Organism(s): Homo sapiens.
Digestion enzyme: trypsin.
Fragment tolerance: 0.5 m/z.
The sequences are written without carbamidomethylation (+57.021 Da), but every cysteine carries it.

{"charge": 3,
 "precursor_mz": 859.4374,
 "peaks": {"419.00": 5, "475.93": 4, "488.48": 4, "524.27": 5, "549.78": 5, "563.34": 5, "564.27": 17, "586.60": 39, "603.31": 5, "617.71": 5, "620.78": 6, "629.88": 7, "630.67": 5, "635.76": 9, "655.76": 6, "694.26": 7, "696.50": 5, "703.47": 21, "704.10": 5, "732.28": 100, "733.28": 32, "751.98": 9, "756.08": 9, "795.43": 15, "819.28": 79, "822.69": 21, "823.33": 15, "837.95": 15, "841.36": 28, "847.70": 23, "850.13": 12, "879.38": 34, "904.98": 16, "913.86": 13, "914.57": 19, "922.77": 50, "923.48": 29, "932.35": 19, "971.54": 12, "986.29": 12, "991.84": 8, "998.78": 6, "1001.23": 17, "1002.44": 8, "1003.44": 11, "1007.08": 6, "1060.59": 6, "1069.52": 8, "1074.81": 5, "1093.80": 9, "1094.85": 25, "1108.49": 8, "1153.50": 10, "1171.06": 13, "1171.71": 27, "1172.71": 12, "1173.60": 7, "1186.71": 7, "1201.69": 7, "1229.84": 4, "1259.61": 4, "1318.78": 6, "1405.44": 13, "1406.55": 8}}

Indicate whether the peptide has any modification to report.
Yes, the peptide is modified: oxidation on M11.

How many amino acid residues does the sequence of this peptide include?
A total of 25 residues.

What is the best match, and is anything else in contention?
KSSVDLNQVSM[+15.9949]LSPAALSPASSSQR [secure, 99%]

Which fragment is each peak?
732.28	y7+
819.28	y8+
922.77	b18++
586.60	y12++
879.38	b17++
733.28	y7+ 13C
1171.71	y12+
703.47	b13++
822.69	b16++
932.35	y9+
564.27	y5+
1405.44	b13+
913.86	b18-H2O++
971.54	b19++ or b9+
1172.71	y12+ 13C
1003.44	y10+
1153.50	y12-H2O+
1093.80	b22++
751.98	b14++
1406.55	b13+ 13C
629.88	y13++
1201.69	b24++
694.26	b13-H2O++
1007.08	b20++
620.78	y13-H2O++
603.31	b11++

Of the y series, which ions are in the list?
y5, y7, y8, y9, y10, y12 and y13.

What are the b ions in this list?
b11, b13, b14, b16, b17, b18, b20, b22 and b24.

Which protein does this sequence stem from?
Transcription factor SPT20 homolog (SUPT20H, Q8NEM7), residues 507 to 531.

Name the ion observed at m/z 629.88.
m/z 629.88 is labelled y13++, which refers to the last 13 residues (SPAALSPASSSQR), charge 2+.